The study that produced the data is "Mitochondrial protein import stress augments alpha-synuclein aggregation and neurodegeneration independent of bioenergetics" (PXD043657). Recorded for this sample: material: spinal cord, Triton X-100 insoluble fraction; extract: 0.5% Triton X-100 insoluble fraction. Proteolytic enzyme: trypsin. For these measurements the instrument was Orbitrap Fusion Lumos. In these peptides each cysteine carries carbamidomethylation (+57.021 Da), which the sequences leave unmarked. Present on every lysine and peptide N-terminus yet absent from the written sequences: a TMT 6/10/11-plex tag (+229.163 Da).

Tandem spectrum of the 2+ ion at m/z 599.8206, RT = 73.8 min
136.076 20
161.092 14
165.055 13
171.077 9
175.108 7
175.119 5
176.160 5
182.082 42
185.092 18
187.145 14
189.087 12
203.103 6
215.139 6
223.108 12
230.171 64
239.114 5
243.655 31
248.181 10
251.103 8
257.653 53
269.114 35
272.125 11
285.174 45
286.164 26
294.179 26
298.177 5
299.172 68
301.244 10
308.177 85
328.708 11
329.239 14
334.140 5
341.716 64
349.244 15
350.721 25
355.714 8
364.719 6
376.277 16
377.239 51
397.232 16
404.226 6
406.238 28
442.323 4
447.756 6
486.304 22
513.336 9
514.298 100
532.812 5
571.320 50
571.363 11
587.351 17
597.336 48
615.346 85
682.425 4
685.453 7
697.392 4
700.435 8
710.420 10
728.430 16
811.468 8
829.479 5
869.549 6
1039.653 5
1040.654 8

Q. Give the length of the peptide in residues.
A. The peptide is 8 residues long.

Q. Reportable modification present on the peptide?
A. Negative.

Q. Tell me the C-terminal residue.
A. Y (tyrosine).

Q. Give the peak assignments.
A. 182.08 y(1), 269.11 y(2), 377.24 b(1), 514.30 b(2), 615.35 b(3), 728.43 b(4), 364.72 b(4)(2+), 829.48 b(5), 251.10 y(2)-H2O, 597.34 b(3)-H2O, 710.42 b(4)-H2O, 355.71 b(4)-H2O(2+), 811.47 b(5)-H2O, 406.24 b(5)-H2O(2+), 349.24 a(1), 486.30 a(2), 587.35 a(3), 700.44 a(4), 136.08 Y immonium, 230.17 tag ion

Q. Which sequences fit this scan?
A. FHTITTSY (0.99)

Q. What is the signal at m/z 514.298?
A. What appears at m/z 514.298 is b(2), namely the first 2 residues (FH), charge 1+.

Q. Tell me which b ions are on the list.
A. b1, b2, b3, b4 and b5.

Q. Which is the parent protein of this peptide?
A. Ras-related protein Rab-10 (Rab10, P61027), residues 71 to 78.